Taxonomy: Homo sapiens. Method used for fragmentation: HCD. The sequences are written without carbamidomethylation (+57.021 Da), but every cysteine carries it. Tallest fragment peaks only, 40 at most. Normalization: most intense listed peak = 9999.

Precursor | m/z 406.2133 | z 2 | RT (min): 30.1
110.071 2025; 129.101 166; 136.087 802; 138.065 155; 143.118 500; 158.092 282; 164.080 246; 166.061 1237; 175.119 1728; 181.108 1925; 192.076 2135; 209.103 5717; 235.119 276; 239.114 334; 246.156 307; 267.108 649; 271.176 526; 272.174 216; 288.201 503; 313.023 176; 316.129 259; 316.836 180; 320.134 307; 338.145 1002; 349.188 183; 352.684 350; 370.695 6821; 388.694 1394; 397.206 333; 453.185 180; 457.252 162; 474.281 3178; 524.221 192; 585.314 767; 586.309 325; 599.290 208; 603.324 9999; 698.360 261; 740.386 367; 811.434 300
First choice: AHEWIR [99%]
Modified residues: none
Elemental formula: C37H54N12O9
Theoretical neutral mass: 810.4137 Da
Matched intensity: 80%
Source protein: Protein FAM114A2 (FAM114A2, Q9NRY5)
Residues: 336-341
Protein's organism: Homo sapiens
Neutral mass: 810.412 Da
Annotation:
110.071 2025 immonium H; 129.101 166 ?; 136.087 802 ?; 138.065 155 ?; 143.118 500 ?; 158.092 282 y1-NH3; 164.080 246 ?; 166.061 1237 ?; 175.119 1728 y1; 181.108 1925 a2; 192.076 2135 ?; 209.103 5717 b2; 235.119 276 ?; 239.114 334 int HE-CO; 246.156 307 ?; 267.108 649 int HE; 271.176 526 y2-NH3; 272.174 216 ?; 288.201 503 y2; 313.023 176 ?; 316.129 259 int EW; 316.836 180 ?; 320.134 307 b3-H2O; 338.145 1002 b3; 349.188 183 ?; 352.684 350 ?; 370.695 6821 y5^2; 388.694 1394 ?; 397.206 333 parent-H2O^2; 453.185 180 int HEW; 457.252 162 y3-NH3; 474.281 3178 y3; 524.221 192 b4; 585.314 767 y4-H2O; 586.309 325 ?; 599.290 208 ?; 603.324 9999 y4; 698.360 261 ?; 740.386 367 y5; 811.434 300 ?